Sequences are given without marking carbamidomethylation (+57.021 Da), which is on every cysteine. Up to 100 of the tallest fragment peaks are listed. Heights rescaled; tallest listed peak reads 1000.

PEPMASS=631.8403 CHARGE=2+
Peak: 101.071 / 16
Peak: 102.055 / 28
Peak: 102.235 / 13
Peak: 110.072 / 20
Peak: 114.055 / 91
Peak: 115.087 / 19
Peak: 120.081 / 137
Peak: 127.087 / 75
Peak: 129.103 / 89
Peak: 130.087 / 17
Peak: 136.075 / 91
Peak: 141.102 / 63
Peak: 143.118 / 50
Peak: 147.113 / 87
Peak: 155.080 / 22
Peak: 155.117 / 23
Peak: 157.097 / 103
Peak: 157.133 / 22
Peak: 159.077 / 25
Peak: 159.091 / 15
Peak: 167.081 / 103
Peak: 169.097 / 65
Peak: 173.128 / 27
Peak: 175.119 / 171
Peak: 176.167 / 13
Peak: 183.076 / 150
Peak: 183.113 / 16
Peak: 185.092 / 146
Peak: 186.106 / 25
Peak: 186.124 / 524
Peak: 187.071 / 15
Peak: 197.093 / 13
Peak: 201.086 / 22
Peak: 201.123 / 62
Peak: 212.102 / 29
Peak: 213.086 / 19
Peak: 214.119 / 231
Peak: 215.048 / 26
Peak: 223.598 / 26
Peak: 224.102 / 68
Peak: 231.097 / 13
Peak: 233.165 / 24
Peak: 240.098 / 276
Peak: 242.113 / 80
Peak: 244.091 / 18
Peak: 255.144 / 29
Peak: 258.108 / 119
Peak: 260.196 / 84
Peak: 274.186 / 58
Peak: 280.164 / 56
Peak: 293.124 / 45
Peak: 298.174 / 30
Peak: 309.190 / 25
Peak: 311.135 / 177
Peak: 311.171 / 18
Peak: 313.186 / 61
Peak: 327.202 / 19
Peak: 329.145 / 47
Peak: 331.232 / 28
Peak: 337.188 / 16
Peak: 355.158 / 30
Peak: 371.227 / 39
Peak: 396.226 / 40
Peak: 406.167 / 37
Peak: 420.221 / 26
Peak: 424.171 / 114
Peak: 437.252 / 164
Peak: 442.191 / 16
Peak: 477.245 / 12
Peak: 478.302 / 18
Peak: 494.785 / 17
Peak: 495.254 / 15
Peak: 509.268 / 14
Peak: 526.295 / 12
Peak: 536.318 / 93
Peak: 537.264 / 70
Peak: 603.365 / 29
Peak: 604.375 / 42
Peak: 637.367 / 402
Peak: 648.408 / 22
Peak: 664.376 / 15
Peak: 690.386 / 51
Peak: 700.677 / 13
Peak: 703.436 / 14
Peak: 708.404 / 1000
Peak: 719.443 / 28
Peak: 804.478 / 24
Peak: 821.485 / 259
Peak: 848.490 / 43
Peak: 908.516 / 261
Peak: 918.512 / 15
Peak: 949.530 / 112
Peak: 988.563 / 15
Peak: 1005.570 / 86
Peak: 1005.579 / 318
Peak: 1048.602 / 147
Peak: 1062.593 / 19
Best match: [Acetyl]-ASGPSIATVYVR (prob. 0.99)
Mods: acetylation on the N-terminus
Elemental formula: C56H91N15O18
Mass error: -0.5 ppm
From protein: RRM domain-containing protein (BJF96_g8595, A0A2J8BTM1)
Position in protein: 2-13
Species: Verticillium dahliae
Neutral mass: 1261.666 Da
Stretches of unproven order: none
Peak identities: 175.119 -> y1 +R | 274.186 -> y2 +V | 437.252 -> y3 +Y | 536.318 -> y4 +V | 637.367 -> y5 +T | 708.404 -> y6 +A | 821.485 -> y7 +I | 908.516 -> y8 +S | 1005.570 -> y9 +P | 1062.593 -> y10 +G | 114.055 -> b1 +[Acetyl]-A | 201.086 -> b2 +S | 258.108 -> b3 +G | 355.158 -> b4 +P | 442.191 -> b5 +S | 420.221 -> y3-NH3 | 690.386 -> y6-H2O | 183.076 -> b2-H2O | 240.098 -> b3-H2O | 537.264 -> b6-H2O | 127.087 -> int. GP-CO | 155.080 -> int. GP | 157.097 -> int. PS-CO | 167.081 -> int. PS-H2O | 173.128 -> int. SI-CO | 183.113 -> int. SI-H2O | 185.092 -> int. PS | 201.123 -> int. SI | 224.102 -> int. SGP-H2O | 242.113 -> int. SGP | 280.164 -> int. PSI-H2O | 298.174 -> int. PSI | 329.145 -> int. SGPS | 136.075 -> imm(Y)

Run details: Sample origin: Verticillium dahliae JR2. Digestion of the proteins employed trypsin. Analysis was carried out on Q Exactive HF. Fragments with a clear isotope pattern were recalculated as singly charged ions.